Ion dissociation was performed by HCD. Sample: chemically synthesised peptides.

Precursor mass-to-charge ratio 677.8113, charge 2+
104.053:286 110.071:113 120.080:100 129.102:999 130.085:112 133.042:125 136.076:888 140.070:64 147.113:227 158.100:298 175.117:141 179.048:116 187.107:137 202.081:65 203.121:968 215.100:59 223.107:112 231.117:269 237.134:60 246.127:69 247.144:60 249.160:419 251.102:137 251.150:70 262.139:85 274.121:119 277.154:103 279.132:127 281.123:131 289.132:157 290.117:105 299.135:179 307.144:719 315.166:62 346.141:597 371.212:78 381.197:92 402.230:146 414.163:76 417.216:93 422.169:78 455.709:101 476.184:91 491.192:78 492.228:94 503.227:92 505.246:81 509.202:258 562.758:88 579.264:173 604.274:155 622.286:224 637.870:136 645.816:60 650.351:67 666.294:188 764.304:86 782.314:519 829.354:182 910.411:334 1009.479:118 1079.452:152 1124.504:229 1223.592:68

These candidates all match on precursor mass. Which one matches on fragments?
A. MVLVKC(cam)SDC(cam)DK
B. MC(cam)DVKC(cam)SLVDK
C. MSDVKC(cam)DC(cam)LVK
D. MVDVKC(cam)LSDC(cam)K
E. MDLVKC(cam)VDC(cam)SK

D

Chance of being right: 99%
Assignments: {"104.053": "imm(M)", "129.102": "y1-18", "130.085": "y1-17", "133.042": "imm(C(cam))", "147.113": "y1", "187.107": "internal VD-28", "203.121": "a2", "215.100": "internal VD", "231.117": "b2", "246.127": "internal C(cam)L-28", "274.121": "internal C(cam)L", "289.132": "y2-18", "290.117": "y2-17", "307.144": "y2", "346.141": "b3", "422.169": "y3", "455.709": "y7(2+)", "476.184": "internal C(cam)LSD", "491.192": "y4-18", "503.227": "internal DVKC(cam)", "505.246": "y8(2+)", "509.202": "y4", "562.758": "y9(2+)", "604.274": "y5-18", "622.286": "y5", "764.304": "y6-18", "782.314": "y6", "910.411": "y7", "1009.479": "y8", "1124.504": "y9", "1223.592": "y10"}